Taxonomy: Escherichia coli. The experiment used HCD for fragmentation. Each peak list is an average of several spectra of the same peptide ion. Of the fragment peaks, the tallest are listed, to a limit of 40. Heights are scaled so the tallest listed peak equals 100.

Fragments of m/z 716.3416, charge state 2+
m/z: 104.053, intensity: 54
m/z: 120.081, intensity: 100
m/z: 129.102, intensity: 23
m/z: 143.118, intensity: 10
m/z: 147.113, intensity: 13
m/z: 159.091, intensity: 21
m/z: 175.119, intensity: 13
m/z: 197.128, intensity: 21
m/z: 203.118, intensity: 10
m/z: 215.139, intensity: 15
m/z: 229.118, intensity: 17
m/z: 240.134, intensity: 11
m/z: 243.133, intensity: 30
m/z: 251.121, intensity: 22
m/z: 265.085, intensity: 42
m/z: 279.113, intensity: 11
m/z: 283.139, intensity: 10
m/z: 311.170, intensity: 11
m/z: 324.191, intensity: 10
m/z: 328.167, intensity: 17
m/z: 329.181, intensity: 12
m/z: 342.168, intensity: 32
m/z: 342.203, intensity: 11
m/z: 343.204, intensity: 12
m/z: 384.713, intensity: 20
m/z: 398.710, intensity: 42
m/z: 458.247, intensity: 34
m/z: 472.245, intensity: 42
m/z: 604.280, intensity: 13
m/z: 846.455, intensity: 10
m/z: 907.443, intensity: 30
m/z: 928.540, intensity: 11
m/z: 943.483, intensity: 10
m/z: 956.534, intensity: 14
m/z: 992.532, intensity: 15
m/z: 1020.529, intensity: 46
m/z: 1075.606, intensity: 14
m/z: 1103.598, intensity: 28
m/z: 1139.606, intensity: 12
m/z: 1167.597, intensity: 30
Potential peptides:
1. E(pyro)IPM(ox)RPGQLFMD, 0.90
Modified residues: cyclisation to pyroglutamate on E1 and oxidation on M4; Elemental formula: C63H98N16O18S2; Calculated monoisotopic mass: 1430.6686 Da; Explained intensity: 46%; Bond coverage: 4 of 11; Order not shown by the fragments: E1-I2, P3-Q8, M11-D12
Annotation: {"104.05": "immonium M", "120.08": "immonium F", "197.13": "a2", "265.09": "y2", "283.14": "internal PGQ", "604.28": "y10++", "907.44": "b8", "956.53": "b9-CH4SO", "992.53": "a9", "1020.53": "b9", "1103.60": "b10-CH4SO", "1139.61": "a10", "1167.60": "b10"}